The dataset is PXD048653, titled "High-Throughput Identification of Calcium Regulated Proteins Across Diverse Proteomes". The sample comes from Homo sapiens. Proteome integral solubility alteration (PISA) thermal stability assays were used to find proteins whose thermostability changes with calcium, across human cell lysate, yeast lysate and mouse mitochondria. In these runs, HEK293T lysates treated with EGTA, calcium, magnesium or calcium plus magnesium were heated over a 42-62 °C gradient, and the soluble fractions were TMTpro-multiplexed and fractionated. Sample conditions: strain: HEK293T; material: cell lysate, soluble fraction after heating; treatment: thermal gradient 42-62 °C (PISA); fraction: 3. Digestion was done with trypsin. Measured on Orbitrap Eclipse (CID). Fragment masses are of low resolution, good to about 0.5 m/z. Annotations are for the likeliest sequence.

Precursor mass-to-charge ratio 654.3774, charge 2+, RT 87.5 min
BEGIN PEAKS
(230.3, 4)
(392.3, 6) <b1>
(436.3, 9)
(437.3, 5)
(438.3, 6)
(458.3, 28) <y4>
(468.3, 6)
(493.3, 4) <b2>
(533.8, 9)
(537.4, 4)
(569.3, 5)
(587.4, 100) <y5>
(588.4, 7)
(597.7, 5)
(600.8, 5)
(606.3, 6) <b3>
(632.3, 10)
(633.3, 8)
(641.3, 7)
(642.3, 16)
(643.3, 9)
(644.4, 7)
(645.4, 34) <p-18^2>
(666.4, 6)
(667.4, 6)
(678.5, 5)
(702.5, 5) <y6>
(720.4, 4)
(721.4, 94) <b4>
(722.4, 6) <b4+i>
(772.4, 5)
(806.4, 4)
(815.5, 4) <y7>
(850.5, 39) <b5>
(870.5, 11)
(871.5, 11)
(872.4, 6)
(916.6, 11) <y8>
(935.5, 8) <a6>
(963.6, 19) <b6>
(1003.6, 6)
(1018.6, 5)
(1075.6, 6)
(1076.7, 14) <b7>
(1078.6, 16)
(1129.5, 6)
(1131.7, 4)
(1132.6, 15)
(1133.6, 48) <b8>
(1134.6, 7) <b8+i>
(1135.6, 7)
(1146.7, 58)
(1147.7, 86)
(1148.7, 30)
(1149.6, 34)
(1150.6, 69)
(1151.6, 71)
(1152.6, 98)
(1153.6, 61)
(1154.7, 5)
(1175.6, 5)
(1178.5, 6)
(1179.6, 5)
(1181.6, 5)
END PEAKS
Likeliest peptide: [TMTpro]-STLDELLGR [very high]
Mods: a TMTpro tag on the N-terminus; Formula: C50[13C]7H99N13[15N]2O19; Calculated monoisotopic mass: 1306.7417 Da; Mass error: -1.1 ppm; Share of listed intensity explained: 36%; Bonds covered: 8 of 8; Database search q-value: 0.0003; From protein: Fas-binding factor 1 (FBF1, Q8TES7); Organism: Homo sapiens; Order not shown by the fragments: none